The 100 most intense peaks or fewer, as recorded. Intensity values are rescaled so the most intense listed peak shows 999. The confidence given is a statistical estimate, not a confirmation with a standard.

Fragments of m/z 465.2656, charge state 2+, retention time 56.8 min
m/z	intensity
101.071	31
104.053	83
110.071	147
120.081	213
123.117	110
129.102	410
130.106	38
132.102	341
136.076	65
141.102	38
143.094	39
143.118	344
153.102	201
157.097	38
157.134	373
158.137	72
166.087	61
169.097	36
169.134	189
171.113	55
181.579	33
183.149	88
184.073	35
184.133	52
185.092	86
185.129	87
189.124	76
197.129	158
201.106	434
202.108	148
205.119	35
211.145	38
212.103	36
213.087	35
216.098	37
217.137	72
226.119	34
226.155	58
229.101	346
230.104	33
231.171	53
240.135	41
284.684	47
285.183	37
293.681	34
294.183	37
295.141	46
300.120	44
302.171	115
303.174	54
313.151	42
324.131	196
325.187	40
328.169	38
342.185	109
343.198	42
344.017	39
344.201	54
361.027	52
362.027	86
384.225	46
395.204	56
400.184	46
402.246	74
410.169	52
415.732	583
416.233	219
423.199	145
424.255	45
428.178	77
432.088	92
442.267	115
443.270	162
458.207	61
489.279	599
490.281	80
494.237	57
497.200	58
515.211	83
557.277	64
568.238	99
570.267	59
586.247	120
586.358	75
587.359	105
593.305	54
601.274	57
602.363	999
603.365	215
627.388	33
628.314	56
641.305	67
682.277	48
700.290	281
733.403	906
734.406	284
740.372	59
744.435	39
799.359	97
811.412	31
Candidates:
1. VPMISGRGL (0.99)
Precursor mass error: +0.2 ppm
Share of listed intensity explained: 40%
Bond coverage: 7 of 8
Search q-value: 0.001
From protein: Thymidine phosphorylase (TYMP, P19971)
Neutral mass: 928.517 Da
Identified fragments:
132.102 → y1+
189.124 → y2+
402.246 → y4+
489.279 → y5+
602.363 → y6+
733.403 → y7+
415.732 → y8++
197.129 → b2+
328.169 → b3+
171.113 → y2-H2O+
169.134 → a2+
342.185 → internal PMI
104.053 → immonium M
416.233 → y8++ isotope
490.281 → y5+ isotope
603.365 → y6+ isotope
734.406 → y7+ isotope

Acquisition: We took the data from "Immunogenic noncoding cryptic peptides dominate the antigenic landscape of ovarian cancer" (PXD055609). The biological source of the sample is Homo sapiens. Conditions of this sample: clinical group: metastatic ovarian cancer; extract: HLA class I immunopeptidome. Measurement was carried out with no protease digestion. Note that the data were acquired on Orbitrap Eclipse with HCD fragmentation.